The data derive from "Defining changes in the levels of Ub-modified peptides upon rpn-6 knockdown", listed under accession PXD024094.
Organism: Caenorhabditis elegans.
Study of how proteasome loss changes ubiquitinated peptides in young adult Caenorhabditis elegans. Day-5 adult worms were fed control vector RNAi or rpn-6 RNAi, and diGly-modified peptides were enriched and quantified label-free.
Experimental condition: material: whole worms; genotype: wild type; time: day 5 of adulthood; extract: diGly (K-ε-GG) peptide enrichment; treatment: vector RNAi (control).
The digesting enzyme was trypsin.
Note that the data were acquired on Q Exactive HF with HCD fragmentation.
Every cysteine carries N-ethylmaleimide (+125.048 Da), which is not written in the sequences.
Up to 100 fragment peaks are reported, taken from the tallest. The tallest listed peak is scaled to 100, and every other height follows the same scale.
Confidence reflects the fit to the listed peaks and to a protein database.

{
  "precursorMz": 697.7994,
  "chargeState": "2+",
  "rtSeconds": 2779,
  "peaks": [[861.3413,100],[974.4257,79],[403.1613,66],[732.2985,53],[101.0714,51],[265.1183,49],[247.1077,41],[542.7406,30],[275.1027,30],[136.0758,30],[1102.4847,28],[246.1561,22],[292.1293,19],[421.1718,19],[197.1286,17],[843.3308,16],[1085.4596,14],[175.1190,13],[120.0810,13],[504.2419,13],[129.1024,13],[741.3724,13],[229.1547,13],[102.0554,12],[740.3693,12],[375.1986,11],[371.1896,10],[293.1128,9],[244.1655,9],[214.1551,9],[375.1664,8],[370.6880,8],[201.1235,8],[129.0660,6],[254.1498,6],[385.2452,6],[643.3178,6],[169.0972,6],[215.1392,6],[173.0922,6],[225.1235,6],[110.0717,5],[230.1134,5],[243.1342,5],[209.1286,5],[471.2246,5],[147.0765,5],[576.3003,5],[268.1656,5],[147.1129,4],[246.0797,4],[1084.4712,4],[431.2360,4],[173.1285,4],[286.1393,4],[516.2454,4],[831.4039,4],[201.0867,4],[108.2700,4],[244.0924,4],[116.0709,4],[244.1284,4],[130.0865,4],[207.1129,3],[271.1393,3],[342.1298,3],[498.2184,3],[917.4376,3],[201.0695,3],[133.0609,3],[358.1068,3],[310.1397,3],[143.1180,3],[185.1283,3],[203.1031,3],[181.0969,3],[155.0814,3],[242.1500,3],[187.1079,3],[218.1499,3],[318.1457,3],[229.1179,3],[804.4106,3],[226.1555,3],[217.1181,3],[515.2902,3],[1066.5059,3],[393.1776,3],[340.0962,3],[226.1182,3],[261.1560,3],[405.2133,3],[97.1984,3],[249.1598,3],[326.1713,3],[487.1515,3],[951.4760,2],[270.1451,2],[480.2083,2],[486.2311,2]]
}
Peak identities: {"imm(Q)": 101.0714, "a1": 102.0554, "imm(Y)": 136.0758, "int. EA-CO": 173.0922, "y1": 175.1190, "int. EA": 201.0867, "int. QI-CO": 214.1551, "int. IE-CO": 215.1392, "int. IE-H2O": 225.1235, "int. QI": 242.1500, "int. IE": 243.1342, "y2": 246.1561, "a2": 265.1183, "b2-H2O": 275.1027, "int. YQ": 292.1293, "b2": 293.1128, "int. EC-H2O": 340.0962, "int. EC": 358.1068, "int. QIE": 371.1896, "y3": 375.1986, "a3": 393.1776, "b3-H2O": 403.1613, "int. YQI": 405.2133, "b3": 421.1718, "y4-H2O": 486.2311, "int. ECE": 487.1515, "y4": 504.2419, "b4-H2O": 516.2454, "y8-H2O(2+)": 542.7406, "y5": 732.2985, "y6-H2O": 843.3308, "y6": 861.3413, "y7": 974.4257, "y8-H2O": 1084.4712, "y8-NH3": 1085.4596, "y8": 1102.4847}
Plausible peptides:
- EYQIECEEAR (99%)
Mods: only the fixed ones
Formula: C58H87N15O23S
Backbone bonds with an ion: 8 of 9
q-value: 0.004
From protein: Myosin-11 (nmy-1, Q20641)
Species: Caenorhabditis elegans